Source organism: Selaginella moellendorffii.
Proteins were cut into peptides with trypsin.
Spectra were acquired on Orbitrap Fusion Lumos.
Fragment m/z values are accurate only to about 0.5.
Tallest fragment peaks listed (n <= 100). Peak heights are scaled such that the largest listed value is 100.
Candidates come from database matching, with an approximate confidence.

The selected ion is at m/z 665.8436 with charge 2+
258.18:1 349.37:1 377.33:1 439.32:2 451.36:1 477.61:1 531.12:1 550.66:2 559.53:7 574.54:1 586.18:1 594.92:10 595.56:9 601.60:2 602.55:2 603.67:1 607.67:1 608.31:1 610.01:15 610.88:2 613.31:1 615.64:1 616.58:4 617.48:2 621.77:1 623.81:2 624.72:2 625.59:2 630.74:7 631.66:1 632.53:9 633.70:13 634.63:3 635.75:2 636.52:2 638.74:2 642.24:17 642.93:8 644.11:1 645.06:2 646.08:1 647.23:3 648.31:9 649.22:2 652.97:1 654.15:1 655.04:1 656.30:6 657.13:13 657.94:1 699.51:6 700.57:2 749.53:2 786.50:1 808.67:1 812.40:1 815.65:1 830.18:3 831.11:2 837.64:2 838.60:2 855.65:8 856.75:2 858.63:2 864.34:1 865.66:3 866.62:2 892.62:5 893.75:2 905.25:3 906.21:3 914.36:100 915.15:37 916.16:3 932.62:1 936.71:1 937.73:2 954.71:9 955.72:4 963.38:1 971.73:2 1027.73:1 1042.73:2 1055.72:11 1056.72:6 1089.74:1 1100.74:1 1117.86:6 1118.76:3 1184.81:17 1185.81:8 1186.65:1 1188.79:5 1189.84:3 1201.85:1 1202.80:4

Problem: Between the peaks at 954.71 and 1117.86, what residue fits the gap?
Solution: The gap equals 163.15 and corresponds to tyrosine (Y), which has a residue mass of 163.06.

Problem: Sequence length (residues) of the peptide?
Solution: Residue count: 11.

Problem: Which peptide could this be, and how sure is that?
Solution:
* AAAYVRPYYEK - 99%

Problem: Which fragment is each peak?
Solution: 559.53 y8++, 594.92 y9++, 630.74 y10++, 632.53 b6+, 657.13 p-H2O++, 699.51 y5+, 700.57 y5+ isotope, 855.65 y6+, 856.75 y6+ isotope, 892.62 b8+, 893.75 b8+ isotope, 954.71 y7+, 955.72 y7+ isotope, 1055.72 b9+, 1056.72 b9+ isotope, 1117.86 y8+, 1118.76 y8+ isotope, 1184.81 b10+, 1185.81 b10+ isotope, 1188.79 y9+, 1189.84 y9+ isotope